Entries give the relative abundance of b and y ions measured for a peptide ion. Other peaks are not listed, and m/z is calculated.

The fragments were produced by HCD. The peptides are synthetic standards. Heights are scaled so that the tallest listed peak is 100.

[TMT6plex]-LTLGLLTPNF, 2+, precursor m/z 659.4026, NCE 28
280.129	3	y2
343.254	1	b1
377.182	24	y3
444.302	2	b2
478.230	3	y4
557.386	4	b3
614.407	7	b4
727.492	27	b5
840.576	40	b6
941.623	100	b7

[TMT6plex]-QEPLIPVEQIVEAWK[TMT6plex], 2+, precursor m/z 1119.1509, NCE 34
358.229	36	b1
376.276	31	y1
487.271	100	b2
562.355	29	y2
584.324	6	b3
633.392	27	y3
697.408	48	b4
714.408	3	y10²⁺
762.435	16	y4
770.950	1	y11²⁺
810.492	96	b5
861.503	10	y5
876.019	2	y13²⁺
974.587	4	y6
1006.613	4	b7
1102.646	4	y7
1135.656	3	b8
1231.688	3	y8
1263.715	2	b9
1376.799	1	b10
1427.810	21	y10
1751.031	1	y13

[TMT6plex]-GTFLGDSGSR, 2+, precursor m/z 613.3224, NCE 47
175.119	52	y1
262.151	6	y2
287.192	21	b1
319.172	8	y3
346.172	1	y7²⁺
388.239	34	b2
406.204	100	y4
521.231	2	y5
535.308	40	b3
578.253	4	y6
648.392	9	b4
691.337	3	y7
705.413	6	b5
820.440	12	b6
838.405	2	y8

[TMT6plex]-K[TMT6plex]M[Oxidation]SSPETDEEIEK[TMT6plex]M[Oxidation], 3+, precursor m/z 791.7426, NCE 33
166.053	17	y1
294.218	11	b1²⁺
411.251	22	b3²⁺
454.767	58	b4²⁺
523.311	44	y2
567.815	57	b6²⁺
587.428	14	b1
618.339	22	b7²⁺
652.354	57	y3
675.852	90	b8²⁺
733.350	11	y10²⁺
740.374	64	b9²⁺
804.895	100	b10²⁺
861.437	31	b11²⁺
894.480	46	y5
908.528	20	b4
925.958	27	b12²⁺
1023.523	22	y6
1138.550	12	y7
1239.598	10	y8
1465.693	9	y10

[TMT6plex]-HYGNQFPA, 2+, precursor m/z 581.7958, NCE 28
187.108	88	y2
334.176	9	y3
351.182	5	b4²⁺
367.229	5	b1
415.211	100	b5²⁺
488.746	34	b6²⁺
530.292	3	b2
537.272	2	b7²⁺
587.314	2	b3
701.357	8	b4
829.415	23	b5
976.484	45	b6

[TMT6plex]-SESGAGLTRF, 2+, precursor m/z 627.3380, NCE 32
166.086	8	y1
317.202	20	b1
322.187	6	y2
423.235	6	y3
446.245	33	b2
533.277	12	b3
544.799	100	b9²⁺
590.298	17	b4
593.341	7	y5
661.335	29	b5
664.378	4	y6
718.357	74	b6
721.399	10	y7
808.431	31	y8
831.441	43	b7
932.489	19	b8
937.474	16	y9

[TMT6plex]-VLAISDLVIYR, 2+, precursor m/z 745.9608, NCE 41
175.119	68	y1
329.239	78	b1
338.182	18	y2
442.323	49	b2
451.266	12	y3
513.360	68	b3
550.335	8	y4
626.444	25	b4
663.419	97	y5
713.476	9	b5
778.446	7	y6
828.503	100	b6
865.478	15	y7
941.587	36	b7
978.562	12	y8
1040.655	15	b8
1049.599	22	y9
1153.739	2	b9
1162.683	33	y10
1316.803	4	b10

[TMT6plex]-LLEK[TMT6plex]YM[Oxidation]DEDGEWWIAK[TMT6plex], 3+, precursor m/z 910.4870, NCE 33
343.254	25	b1
373.742	2	y4²⁺
376.276	53	y1
447.313	100	y2
456.338	11	b2
471.823	14	b4²⁺
553.355	15	b5²⁺
560.397	75	y3
585.381	14	b3
626.872	7	b6²⁺
684.386	33	b7²⁺
746.476	59	y4
748.907	11	b8²⁺
806.421	53	b9²⁺
834.931	5	b10²⁺
899.453	46	b11²⁺
932.556	26	y5
992.492	23	b12²⁺
1073.040	3	y13²⁺
1085.532	10	b13²⁺
1118.620	30	y7
1142.074	5	b14²⁺
1194.103	4	y15²⁺
1233.646	4	y8
1362.689	11	y9

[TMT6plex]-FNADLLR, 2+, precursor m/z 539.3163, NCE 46
175.119	81	y1
288.203	9	y2
377.239	23	b1
401.287	44	y3
491.282	28	b2
516.314	3	y4
562.319	17	b3
587.351	3	y5
677.346	100	b4
790.430	5	b5

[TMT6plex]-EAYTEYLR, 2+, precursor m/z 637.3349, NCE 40
175.119	100	y1
288.203	8	y2
359.213	40	b1
430.250	41	b2
451.266	20	y3
580.309	4	y4
593.313	35	b3
681.357	5	y5
694.361	31	b4
823.404	47	b5
844.420	7	y6
915.457	19	y7
986.467	8	b6
1099.551	6	b7

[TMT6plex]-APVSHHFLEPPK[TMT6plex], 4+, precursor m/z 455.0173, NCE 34
237.168	13	y2²⁺
285.694	36	y3²⁺
301.207	11	b1
335.854	1	b7³⁺
361.213	5	b5²⁺
376.276	33	y1
416.563	3	b9³⁺
429.743	65	b6²⁺
448.914	2	b10³⁺
473.328	100	y2
503.277	54	b7²⁺
559.819	23	b8²⁺
570.381	13	y3
584.361	7	b4
624.340	22	b9²⁺
721.419	31	b5
858.478	1	b6

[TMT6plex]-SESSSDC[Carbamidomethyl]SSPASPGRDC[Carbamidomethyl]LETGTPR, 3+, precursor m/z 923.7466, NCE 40
175.119	34	y1
272.172	41	y2
317.202	22	b1
430.241	12	y4
446.245	42	b2
531.289	47	y5
533.277	23	b3
620.309	25	b4
660.331	12	y6
679.828	20	y12²⁺
707.341	22	b5
723.344	7	y13²⁺
773.415	11	y7
807.389	22	y15²⁺
822.368	100	b6
850.905	5	y16²⁺
861.384	6	b15²⁺
894.421	9	y17²⁺
918.897	18	b16²⁺
933.446	49	y8
974.436	62	y18²⁺
982.398	25	b7
1048.473	22	y9
1055.454	9	b18²⁺
1069.431	28	b8
1118.981	6	y21²⁺
1119.976	17	b19²⁺
1156.463	38	b9
1162.498	17	y22²⁺
1199.010	12	b21²⁺
1249.534	6	b22²⁺
1324.552	12	b11
1411.584	10	b12

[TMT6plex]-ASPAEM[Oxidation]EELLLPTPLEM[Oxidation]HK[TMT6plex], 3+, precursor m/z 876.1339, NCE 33
257.171	4	y2²⁺
301.207	6	b1
330.689	2	y3²⁺
376.276	37	y1
388.239	30	b2
395.210	6	y4²⁺
451.752	3	y5²⁺
500.278	54	y6²⁺
513.335	38	y2
550.802	4	y7²⁺
556.329	52	b4
599.329	18	y8²⁺
655.871	9	y9²⁺
660.370	14	y3
685.372	100	b5
789.413	8	y4
832.407	41	b6
902.497	5	y5
961.450	17	b7
999.549	33	y6
1090.492	65	b8
1100.597	9	y7
1197.650	71	y8
1203.576	46	b9
1310.734	10	y9
1316.661	27	b10
1423.818	4	y10
1429.745	12	b11

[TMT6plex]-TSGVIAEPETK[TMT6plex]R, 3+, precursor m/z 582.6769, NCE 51
175.119	53	y1
266.692	2	y2²⁺
317.216	4	y3²⁺
331.218	20	b1
418.250	21	b2
430.264	12	y5²⁺
475.271	96	b3
530.303	4	y7²⁺
532.377	3	y2
574.340	100	b4
633.424	7	y3
687.424	31	b5
758.461	12	b6
762.467	2	y4
859.520	21	y5
887.504	4	b7
988.562	2	y6
1059.600	7	y7
1172.684	3	y8